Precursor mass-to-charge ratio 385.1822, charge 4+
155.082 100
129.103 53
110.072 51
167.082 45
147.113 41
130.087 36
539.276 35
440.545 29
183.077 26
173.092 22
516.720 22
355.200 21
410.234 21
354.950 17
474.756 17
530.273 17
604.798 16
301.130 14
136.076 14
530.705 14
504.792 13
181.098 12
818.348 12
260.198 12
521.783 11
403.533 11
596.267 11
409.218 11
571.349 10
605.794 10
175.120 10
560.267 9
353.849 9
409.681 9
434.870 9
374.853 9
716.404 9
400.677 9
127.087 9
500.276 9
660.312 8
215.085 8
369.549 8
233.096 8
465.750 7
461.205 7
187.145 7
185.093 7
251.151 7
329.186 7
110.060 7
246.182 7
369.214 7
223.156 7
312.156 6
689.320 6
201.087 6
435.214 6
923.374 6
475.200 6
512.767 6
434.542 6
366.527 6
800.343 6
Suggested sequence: EAEMEEHREHIK, probability 0.99
PTMs: none
Calculated monoisotopic mass: 1536.6991 Da
Error: +0.4 ppm
Bonds covered: 7 of 11
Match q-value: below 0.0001
Source protein: Eukaryotic translation initiation factor 4 gamma 1 (Eif4g1, Q6NZJ6)
Organism: Mus musculus
Peak annotations: 147.113: y(1), 260.198: y(2), 410.234: y(6)^2, 474.756: y(7)^2, 539.276: y(8)^2, 604.798: y(9)^2, 403.533: y(9)^3, 201.087: b(2), 129.103: y(1)-H2O, 130.087: y(1)-NH3, 465.750: y(7)-H2O^2, 530.273: y(8)-H2O^2, 660.312: y(10)-H2O^2, 183.077: b(2)-H2O, 173.092: a(2), 560.267: internal HREH, 110.072: immonium H

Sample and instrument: The sample under study is from Mus musculus. Lysis in 100 mM sodium carbonate; 20,000 g pellet as membrane fraction solubilised in RIPA; FASP digestion with trypsin/LysC; nano-LC C18 EASY-Spray column on Q Exactive, label-free (LFQ). The digest was prepared with trypsin. Instrument and fragmentation method: Q Exactive, HCD.